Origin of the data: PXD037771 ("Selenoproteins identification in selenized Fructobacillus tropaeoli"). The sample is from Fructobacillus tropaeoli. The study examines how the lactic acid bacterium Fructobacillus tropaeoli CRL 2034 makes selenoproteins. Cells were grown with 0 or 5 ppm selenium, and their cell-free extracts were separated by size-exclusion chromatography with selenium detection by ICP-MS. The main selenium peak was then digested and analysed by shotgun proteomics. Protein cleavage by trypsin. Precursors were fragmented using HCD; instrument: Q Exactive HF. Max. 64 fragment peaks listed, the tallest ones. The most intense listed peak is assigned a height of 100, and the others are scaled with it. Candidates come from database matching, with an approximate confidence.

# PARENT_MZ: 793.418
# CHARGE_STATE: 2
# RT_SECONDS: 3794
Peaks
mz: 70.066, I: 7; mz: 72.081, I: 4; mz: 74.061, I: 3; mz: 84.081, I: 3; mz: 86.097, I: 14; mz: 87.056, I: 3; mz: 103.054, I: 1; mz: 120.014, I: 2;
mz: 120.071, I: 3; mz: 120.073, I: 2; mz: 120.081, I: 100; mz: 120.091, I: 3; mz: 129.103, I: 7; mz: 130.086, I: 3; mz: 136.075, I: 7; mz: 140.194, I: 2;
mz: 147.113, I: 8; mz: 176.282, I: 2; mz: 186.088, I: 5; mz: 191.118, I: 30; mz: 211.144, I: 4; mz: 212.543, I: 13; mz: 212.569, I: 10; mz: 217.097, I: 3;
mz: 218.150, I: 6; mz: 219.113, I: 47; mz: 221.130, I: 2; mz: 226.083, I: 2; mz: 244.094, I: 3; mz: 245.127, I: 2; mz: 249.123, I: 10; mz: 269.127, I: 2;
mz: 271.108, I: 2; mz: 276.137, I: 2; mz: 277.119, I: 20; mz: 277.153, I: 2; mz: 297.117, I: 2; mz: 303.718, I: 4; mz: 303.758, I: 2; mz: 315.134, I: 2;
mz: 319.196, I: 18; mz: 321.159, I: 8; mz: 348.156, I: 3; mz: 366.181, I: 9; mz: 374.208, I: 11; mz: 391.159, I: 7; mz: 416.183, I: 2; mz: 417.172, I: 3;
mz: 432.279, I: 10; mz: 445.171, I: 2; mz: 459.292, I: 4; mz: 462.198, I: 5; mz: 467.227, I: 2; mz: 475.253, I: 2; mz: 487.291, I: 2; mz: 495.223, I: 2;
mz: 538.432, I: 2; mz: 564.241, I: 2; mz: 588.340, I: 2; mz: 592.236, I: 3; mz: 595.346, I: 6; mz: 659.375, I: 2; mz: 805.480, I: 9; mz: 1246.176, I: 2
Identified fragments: 147.113 y1 +K | 218.150 y2 +A | 319.196 y3 +T | 432.279 y4 +I | 595.346 y5 +Y | 805.480 y7 +PL | 219.113 b2 +FA | 366.181 b3 +F | 495.223 b4 +E | 129.103 y1-H2O | 130.086 y1-NH3 | 592.236 b5-NH3 | 191.118 a2 | 467.227 a4 | 186.088 int(NA) | 211.144 int(PL) | 226.083 int(EN-H2O) | 244.094 int(EN) | 249.123 int(FE-CO) | 277.119 int(FE) | 277.153 int(LY) | 348.156 int(AFE) | 374.208 int(PLY) | 391.159 int(FEN) | 462.198 int(AFEN) | 475.253 int(TPLY) | 487.291 int(PLYI) | 588.340 int(PLYIT) | 659.375 int(PLYITA) | 70.066 immonium P | 74.061 immonium T | 84.081 immonium K-NH3 | 86.097 immonium L/I | 87.056 immonium N | 120.081 immonium F | 136.075 immonium Y
Sequences that fit:
  FAFENATPLYITAK [confident, 99%]
Modifications: none
Bonds covered: 9 of 13
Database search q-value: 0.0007
Neutral mass: 1584.821 Da